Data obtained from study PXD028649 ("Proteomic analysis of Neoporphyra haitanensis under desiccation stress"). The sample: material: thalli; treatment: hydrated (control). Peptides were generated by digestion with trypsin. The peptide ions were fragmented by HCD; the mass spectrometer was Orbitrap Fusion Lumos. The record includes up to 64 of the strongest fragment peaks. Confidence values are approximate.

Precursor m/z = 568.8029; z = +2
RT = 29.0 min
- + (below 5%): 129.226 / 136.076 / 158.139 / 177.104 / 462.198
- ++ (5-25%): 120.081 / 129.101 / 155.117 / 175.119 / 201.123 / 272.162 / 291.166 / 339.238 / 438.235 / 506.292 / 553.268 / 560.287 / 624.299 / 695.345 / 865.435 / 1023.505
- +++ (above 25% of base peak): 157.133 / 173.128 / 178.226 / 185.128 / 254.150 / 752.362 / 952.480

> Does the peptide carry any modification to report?
The answer is no.

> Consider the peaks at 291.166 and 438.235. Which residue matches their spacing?
The step is 147.069; phenylalanine (F) has residue mass 147.068 and matches it.

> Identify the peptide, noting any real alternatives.
LASIGAADFSGK (99%)

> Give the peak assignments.
120.08 -> imm(F); 129.10 -> y1-H2O; 157.13 -> a2; 158.14 -> a2 isotope; 173.13 -> int. SI-CO; 185.13 -> b2; 201.12 -> int. SI; 254.15 -> b3-H2O; 272.16 -> b3; 291.17 -> y3; 438.24 -> y4; 553.27 -> y5; 560.29 -> precursor-NH3++; 624.30 -> y6; 695.35 -> y7; 752.36 -> y8; 865.44 -> y9; 952.48 -> y10; 1023.51 -> y11

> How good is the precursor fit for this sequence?
Since the calculated m/z is 568.8009, the error works out to +3.4 ppm.

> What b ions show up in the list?
b2 and b3.

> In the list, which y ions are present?
y3, y4, y5, y6, y7, y8, y9, y10 and y11.